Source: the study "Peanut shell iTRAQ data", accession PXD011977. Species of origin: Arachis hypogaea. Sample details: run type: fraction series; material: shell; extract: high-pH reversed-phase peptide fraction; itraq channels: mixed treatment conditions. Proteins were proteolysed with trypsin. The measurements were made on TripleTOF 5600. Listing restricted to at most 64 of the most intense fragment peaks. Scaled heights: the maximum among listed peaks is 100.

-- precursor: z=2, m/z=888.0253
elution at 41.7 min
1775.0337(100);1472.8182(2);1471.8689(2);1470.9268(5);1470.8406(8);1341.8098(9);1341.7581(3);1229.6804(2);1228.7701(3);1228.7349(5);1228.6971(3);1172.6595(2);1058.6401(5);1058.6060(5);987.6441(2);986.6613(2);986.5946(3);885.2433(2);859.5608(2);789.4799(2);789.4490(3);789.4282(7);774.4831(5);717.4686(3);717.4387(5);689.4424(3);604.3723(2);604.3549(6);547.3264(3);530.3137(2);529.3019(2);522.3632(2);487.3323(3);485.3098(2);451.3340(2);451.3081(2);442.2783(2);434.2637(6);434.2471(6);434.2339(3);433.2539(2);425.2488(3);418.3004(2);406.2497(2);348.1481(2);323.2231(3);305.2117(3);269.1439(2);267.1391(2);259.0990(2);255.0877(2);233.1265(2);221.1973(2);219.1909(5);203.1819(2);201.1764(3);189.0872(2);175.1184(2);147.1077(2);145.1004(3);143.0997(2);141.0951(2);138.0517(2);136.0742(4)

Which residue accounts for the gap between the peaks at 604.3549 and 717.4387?
With a residue mass of 113.0841, leucine or isoleucine (L/I) matches the gap of 113.0838.

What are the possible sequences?
(+304.21)-ELGIGIVPYSPLGR
Match confidence: confident, 99%
Could also be: none

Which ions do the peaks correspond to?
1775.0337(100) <precursor>;1472.8182(2) <?>;1471.8689(2) <?>;1470.9268(5) <?>;1470.8406(8) <?>;1341.8098(9) <y13>;1341.7581(3) <?>;1229.6804(2) <?>;1228.7701(3) <?>;1228.7349(5) <b9-H2O>;1228.6971(3) <y12>;1172.6595(2) <?>;1058.6401(5) <?>;1058.6060(5) <y10>;987.6441(2) <?>;986.6613(2) <?>;986.5946(3) <?>;885.2433(2) <?>;859.5608(2) <?>;789.4799(2) <?>;789.4490(3) <?>;789.4282(7) <y7>;774.4831(5) <?>;717.4686(3) <?>;717.4387(5) <b4>;689.4424(3) <a4>;604.3723(2) <?>;604.3549(6) <b3>;547.3264(3) <?>;530.3137(2) <?>;529.3019(2) <y5>;522.3632(2) <?>;487.3323(3) <?>;485.3098(2) <?>;451.3340(2) <?>;451.3081(2) <?>;442.2783(2) <y4>;434.2637(6) <?>;434.2471(6) <b1>;434.2339(3) <?>;433.2539(2) <?>;425.2488(3) <y4-NH3>;418.3004(2) <?>;406.2497(2) <?>;348.1481(2) <?>;323.2231(3) <?>;305.2117(3) <intact tag>;269.1439(2) <?>;267.1391(2) <?>;259.0990(2) <?>;255.0877(2) <?>;233.1265(2) <?>;221.1973(2) <?>;219.1909(5) <?>;203.1819(2) <?>;201.1764(3) <?>;189.0872(2) <?>;175.1184(2) <y1>;147.1077(2) <?>;145.1004(3) <?>;143.0997(2) <?>;141.0951(2) <?>;138.0517(2) <?>;136.0742(4) <Imm-Y>